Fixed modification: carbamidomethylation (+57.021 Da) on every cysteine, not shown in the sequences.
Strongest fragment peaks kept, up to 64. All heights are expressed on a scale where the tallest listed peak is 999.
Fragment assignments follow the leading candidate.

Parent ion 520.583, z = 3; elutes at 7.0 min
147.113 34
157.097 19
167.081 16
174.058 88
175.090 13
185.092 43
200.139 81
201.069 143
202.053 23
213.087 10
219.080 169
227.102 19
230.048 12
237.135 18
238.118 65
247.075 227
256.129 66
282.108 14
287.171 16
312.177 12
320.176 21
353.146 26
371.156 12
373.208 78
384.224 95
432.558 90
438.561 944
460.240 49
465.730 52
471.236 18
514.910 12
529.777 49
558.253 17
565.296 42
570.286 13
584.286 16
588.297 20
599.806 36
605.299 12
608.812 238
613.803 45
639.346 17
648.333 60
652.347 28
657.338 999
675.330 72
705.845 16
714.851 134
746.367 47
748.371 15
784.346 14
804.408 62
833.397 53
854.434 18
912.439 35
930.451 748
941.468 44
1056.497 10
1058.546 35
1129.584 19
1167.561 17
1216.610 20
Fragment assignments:
y1 +K 147.113
y3 +PE 373.208
y4 +S 460.240
y5 +Q 588.297
y6 +S 675.330
y7 +A 746.367
y8 +S 833.397
y9 +P 930.451
y9(2+) 465.730
y10 +K 1058.546
y10(2+) 529.777
y11 +A 1129.584
y11(2+) 565.296
y12 +S 1216.610
y12(2+) 608.812
y13(2+) +P 657.338
y13(3+) 438.561
y14(2+) +D 714.851
b2 +MD 247.075
y5-H2O 570.286
y9-H2O 912.439
y12-H2O(2+) 599.806
y13-H2O(2+) 648.333
y14-H2O(2+) 705.845
a2 219.080
p-NH3(3+) 514.910
internal-PS-CO 157.097
internal-PS-H2O 167.081
internal-PS 185.092
internal-AK 200.139
internal-DP 213.087
internal-PE 227.102
internal-PSA-H2O 238.118
internal-PSA 256.129
internal-SAK 287.171
internal-DPSA 371.156
internal-PSAK 384.224
internal-PSASQS 558.253
Candidate sequences:
  MDPSAKPSASQSPEK [0.99]
Molecular formula: C64H106N18O25S; Bonds covered: 13 of 14; Organism: Homo sapiens; Residues whose order the peaks leave open: P13-E14

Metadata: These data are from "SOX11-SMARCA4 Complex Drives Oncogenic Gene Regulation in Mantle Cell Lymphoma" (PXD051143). The sample material stems from Homo sapiens. Experimental condition: strain: JVM2; material: nuclear protein extract; genotype: BioID2-SOX11 fusion; treatment: doxycycline 0.1 ug/mL and biotin 50 uM; time: 24 h; extract: streptavidin pull-down of biotinylated proteins. Protein digestion was performed with trypsin. Tandem mass spectra were obtained on Orbitrap Fusion Lumos by means of HCD fragmentation.